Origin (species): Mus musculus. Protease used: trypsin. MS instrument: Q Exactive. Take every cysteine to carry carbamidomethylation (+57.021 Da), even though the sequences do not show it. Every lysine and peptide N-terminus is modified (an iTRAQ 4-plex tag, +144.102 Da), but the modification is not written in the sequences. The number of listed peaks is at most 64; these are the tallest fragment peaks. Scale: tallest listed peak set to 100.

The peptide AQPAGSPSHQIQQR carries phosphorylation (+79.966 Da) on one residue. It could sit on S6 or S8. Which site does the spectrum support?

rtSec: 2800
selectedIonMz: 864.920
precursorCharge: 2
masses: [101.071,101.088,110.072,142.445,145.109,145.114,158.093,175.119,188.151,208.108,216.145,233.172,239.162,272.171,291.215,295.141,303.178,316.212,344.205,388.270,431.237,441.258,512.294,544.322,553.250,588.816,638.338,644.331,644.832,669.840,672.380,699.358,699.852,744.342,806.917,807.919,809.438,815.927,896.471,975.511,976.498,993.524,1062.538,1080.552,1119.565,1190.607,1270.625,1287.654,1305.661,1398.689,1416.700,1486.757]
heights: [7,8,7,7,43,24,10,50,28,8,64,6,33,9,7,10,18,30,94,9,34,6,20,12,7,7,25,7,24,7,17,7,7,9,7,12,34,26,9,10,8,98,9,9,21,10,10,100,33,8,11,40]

The answer is S6, corresponding to AQPAGS[Phospho]PSHQIQQR. Checked against y(7)+ at 896.471 and y(8)+ at 993.524: S6 fits, no fit for S8.

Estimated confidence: very strong, 99%
Marked peaks: y(1)+ +R = 175.119; y(2)+ +Q = 303.178; y(3)+ +Q = 431.237; y(4)+ +I = 544.322; y(5)+ +Q = 672.380; y(6)+ +H = 809.438; y(7)+ +S = 896.471; y(8)+ +P = 993.524; b(1)+ +A = 216.145; b(2)+ +Q = 344.205; b(3)+ +P = 441.258; b(4)+ +A = 512.294; y(1)-NH3+ = 158.093; y(8)-H2O+ = 975.511; y(8)-NH3+ = 976.498; y(9)-H3PO4+ = 1062.538; y(10)-H3PO4+ = 1119.565; y(11)-H3PO4+ = 1190.607; y(12)-H3PO4+ = 1287.654; y(12)-H3PO4++ = 644.331; b(6)-H3PO4+ = 638.338; a(1)+ = 188.151; a(2)+ = 316.212; precursor-H3PO4++ = 815.927; imm. Q = 101.071; imm. H = 110.072; cleaved tag = 145.109